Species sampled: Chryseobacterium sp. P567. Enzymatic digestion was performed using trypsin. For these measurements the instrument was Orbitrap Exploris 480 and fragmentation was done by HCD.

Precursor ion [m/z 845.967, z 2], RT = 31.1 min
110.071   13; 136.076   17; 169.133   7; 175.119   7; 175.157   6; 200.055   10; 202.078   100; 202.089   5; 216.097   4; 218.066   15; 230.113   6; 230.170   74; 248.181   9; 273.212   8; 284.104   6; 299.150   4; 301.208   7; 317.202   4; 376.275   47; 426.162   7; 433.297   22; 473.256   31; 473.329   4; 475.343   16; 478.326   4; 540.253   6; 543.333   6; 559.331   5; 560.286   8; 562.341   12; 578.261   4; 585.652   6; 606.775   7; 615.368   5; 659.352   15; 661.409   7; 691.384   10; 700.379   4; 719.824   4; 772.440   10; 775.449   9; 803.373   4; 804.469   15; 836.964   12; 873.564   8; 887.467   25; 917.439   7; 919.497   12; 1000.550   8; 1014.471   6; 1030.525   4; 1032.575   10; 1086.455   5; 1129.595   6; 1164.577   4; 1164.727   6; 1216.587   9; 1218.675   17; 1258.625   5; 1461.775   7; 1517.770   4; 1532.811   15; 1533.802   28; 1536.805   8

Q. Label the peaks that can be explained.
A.
376.275: y1 +K[TMT6plex]
433.297: y2 +G
562.341: y3 +E
691.384: y4 +E
804.469: y5 +I
919.497: y6 +D
1032.575: y7 +I
1218.675: y9 +SV
301.208: b1 +[TMT6plex]-A
473.256: b3 +GD
560.286: b4 +S
659.352: b5 +V
772.440: b6 +I
887.467: b7 +D
1000.550: b8 +I
1129.595: b9 +E
1258.625: b10 +E
273.212: a1
836.964: p-H2O^2+
230.170: cleaved tag

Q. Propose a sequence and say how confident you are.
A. [TMT6plex]-AGDSVIDIEEGK[TMT6plex] - firm, 99%

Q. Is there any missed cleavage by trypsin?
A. Zero.

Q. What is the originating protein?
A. HAD family hydrolase (EG352_14635, A0AAD1DW82, Chryseobacterium indologenes), residues 172 to 183 (not unique: other genes encoding it, 4).

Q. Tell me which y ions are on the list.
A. y1, y2, y3, y4, y5, y6, y7 and y9.

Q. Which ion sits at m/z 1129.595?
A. The peak at m/z 1129.595 is b9: the first 9 residues (AGDSVIDIE), charge 1+.